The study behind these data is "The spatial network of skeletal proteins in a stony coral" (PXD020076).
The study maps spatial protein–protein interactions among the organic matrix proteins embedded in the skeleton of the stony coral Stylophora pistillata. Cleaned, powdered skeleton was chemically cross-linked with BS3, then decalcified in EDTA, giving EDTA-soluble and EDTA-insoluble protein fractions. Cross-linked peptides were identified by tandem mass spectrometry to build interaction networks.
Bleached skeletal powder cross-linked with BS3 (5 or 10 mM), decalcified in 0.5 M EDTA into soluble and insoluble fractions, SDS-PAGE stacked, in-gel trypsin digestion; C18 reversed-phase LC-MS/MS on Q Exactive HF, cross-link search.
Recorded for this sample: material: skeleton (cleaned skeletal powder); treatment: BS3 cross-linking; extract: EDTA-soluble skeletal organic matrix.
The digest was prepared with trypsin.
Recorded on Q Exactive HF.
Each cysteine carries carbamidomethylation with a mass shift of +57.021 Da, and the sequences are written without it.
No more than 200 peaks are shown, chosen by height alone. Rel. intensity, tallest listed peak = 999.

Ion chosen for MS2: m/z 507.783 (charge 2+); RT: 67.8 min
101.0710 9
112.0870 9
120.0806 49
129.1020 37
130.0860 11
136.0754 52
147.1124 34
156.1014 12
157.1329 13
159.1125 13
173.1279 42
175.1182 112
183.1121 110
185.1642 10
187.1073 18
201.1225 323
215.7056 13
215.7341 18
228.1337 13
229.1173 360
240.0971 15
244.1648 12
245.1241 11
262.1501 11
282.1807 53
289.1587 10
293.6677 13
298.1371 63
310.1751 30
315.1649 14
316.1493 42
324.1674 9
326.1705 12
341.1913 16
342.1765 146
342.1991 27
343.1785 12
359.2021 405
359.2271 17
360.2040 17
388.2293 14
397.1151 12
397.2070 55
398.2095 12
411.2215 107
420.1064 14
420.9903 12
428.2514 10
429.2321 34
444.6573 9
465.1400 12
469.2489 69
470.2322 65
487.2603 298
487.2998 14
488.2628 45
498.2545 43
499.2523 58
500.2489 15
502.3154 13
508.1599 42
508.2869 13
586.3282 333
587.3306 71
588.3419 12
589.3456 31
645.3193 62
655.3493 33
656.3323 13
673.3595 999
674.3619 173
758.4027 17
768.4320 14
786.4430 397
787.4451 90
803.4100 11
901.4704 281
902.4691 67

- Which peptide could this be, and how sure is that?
  1) LDISVQPSR, 0.99

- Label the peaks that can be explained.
    175.1182 y1+
  262.1501 y2+
  359.2021 y3+
  487.2603 y4+
  586.3282 y5+
  293.6677 y5++
  673.3595 y6+
  786.4430 y7+
  901.4704 y8+
  229.1173 b2+
  342.1991 b3+
  429.2321 b4+
  245.1241 y2-NH3+
  341.1913 y3-H2O+
  342.1765 y3-NH3+
  469.2489 y4-H2O+
  470.2322 y4-NH3+
  655.3493 y6-H2O+
  656.3323 y6-NH3+
  768.4320 y7-H2O+
  411.2215 b4-H2O+
  201.1225 a2+
  159.1125 internal SV-CO
  187.1073 internal SV
  228.1337 internal VQ
  298.1371 internal DIS-H2O
  315.1649 internal SVQ
  316.1493 internal DIS
  428.2514 internal ISVQ
  101.0710 Imm-Q
  112.0870 Imm-R-NH3
  343.1785 y3-NH3+ isotope
  360.2040 y3+ isotope
  488.2628 y4+ isotope
  587.3306 y5+ isotope
  674.3619 y6+ isotope
  787.4451 y7+ isotope
  902.4691 y8+ isotope

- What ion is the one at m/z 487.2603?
  The ion observed at m/z 487.2603 is y4+. It represents the last 4 residues (QPSR), charge 1+.

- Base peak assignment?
  mz=673.3595; ion=y6+; description=the last 6 residues (SVQPSR), charge 1+

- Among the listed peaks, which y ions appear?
  y1, y2, y3, y4, y5, y6, y7 and y8.